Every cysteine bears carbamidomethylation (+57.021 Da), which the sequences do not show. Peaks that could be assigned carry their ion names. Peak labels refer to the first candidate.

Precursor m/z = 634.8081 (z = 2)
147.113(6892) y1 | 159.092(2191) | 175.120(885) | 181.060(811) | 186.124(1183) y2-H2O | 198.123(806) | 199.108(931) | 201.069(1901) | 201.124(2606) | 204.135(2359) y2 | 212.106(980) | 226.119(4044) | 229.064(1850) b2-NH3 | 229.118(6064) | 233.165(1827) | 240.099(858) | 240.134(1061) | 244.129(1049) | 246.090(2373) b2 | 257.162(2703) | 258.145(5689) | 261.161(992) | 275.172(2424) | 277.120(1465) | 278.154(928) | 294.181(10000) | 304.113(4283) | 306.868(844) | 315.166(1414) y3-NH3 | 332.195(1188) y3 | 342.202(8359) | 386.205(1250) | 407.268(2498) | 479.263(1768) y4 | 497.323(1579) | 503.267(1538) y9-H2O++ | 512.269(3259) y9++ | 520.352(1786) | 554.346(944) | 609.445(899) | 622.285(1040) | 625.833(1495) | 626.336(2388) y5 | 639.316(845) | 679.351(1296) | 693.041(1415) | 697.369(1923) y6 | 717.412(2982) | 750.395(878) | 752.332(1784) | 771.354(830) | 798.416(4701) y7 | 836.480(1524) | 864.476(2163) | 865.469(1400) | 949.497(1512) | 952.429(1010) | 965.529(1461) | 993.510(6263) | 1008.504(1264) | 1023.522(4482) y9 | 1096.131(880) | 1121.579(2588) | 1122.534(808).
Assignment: MNPQTAFFQGK
Match probability: 0.99
Modifications: none; Calculated monoisotopic mass: 1267.6019 Da; Precursor mass error: -0.2 ppm; Explained intensity: 26%; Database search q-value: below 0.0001; Neutral mass: 1267.602 Da

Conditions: Sample from Bos taurus. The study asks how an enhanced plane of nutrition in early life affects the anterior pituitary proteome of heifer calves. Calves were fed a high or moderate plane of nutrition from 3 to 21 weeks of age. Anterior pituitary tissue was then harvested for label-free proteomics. Sample conditions: material: anterior pituitary; time: 21 weeks of age. The digest was prepared with trypsin. The fragmentation method was HCD, and the measurements were made on Q Exactive HF.